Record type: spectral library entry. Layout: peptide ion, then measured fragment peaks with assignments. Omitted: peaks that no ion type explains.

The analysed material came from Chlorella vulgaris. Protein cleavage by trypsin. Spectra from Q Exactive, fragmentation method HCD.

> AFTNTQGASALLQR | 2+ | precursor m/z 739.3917
101.071	12	immonium Q
120.081	56	immonium F
129.066	10	int. GA
158.092	4	y1-NH3+
159.076	7	int. AS
175.119	41	y1+
191.118	42	a2+
198.087	12	int. TN-H2O
216.098	29	int. TN
219.112	34	b2+
257.125	8	int. QGA
299.135	11	int. TNT-H2O
302.149	8	b3-H2O+
303.178	20	y2+
317.145	10	int. TNT
320.160	10	b3+
416.261	18	y3+
517.240	9	b5-H2O+
529.346	10	y4+
535.247	5	b5+
600.381	18	y5+
687.414	40	y6+
758.453	18	y7+
815.473	100	y8+
926.512	13	y9-NH3+
943.531	43	y9+
1044.575	34	y10+
1158.623	18	y11+
1259.657	10	y12+
Confidence: very strong

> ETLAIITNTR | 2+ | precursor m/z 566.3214
102.055	11	a1+
157.133	17	int. LA-CO
158.093	4	y1-NH3+
175.119	17	y1+
185.128	14	int. LA
187.144	7	int. TL-CO
197.128	4	int. TL-H2O
199.180	7	int. II-CO
203.102	13	a2+
213.087	41	b2-H2O+
215.139	9	int. TL
216.098	6	int. TN
227.175	6	int. II
231.097	17	b2+
259.140	4	y2-NH3+
276.166	5	y2+
286.175	6	int. TLA
298.213	5	int. LAI
326.170	52	b3-H2O+
344.181	17	b3+
373.181	5	y3-NH3+
387.224	4	a4+
390.209	8	y3+
397.208	23	b4-H2O+
415.219	12	b4+
474.230	6	y4-NH3+
491.256	45	y4+
510.294	4	b5-H2O+
586.329	3	y5-H2O+
587.315	4	y5-NH3+
604.341	100	y5+
717.424	76	y6+
788.462	69	y7+
901.547	22	y8+
Confidence: very strong

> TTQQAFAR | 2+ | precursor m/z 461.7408
101.071	64	immonium Q
120.081	27	immonium F
158.092	18	y1-NH3+
175.107	49	a2+
175.119	58	y1+
185.092	25	b2-H2O+
203.102	27	b2+
229.130	12	y2-NH3+
246.156	35	y2+
393.225	36	y3+
464.261	76	y4+
575.295	21	y5-NH3+
592.320	89	y5+
703.354	37	y6-NH3+
720.379	100	y6+
Confidence: very strong

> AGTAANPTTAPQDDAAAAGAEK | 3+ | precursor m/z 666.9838
101.071	19	a2+
115.087	44	int. AA-CO
129.066	9	b2+
129.102	25	y1-H2O+
130.086	11	y1-NH3+
143.082	11	int. AA
147.113	21	y1+
169.097	12	int. AP
173.092	9	int. TA
198.124	12	int. PQ-CO
200.103	10	int. AAG
212.103	32	b3-H2O+
226.118	57	int. PQ
230.113	22	b3+
257.125	13	int. AAN
258.145	17	y2-H2O+
276.155	17	y2+
283.140	25	b4-H2O+
301.151	13	b4+
329.144	11	int. DAAA
341.146	43	int. PQD
347.192	13	y3+
354.178	16	b5-H2O+
371.193	14	int. PTTA
372.189	18	b5+
404.214	43	y4+
456.172	48	int. PQDD
468.221	20	b6-H2O+
469.204	32	b6-NH3+
475.250	45	y5+
486.230	18	b6+
527.211	14	int. PQDDA
546.288	54	y6+
563.756	31	y12-NH3++
572.268	100	y12++
617.325	56	y7+
688.364	41	y8+
767.368	11	b9-H2O+
785.379	10	b9+
803.386	35	y9+
838.405	23	b10-H2O+
856.414	16	b10+
918.416	70	y10+
1029.444	16	y11-NH3+
1046.472	16	y11+
1143.528	53	y12+
Confidence: very strong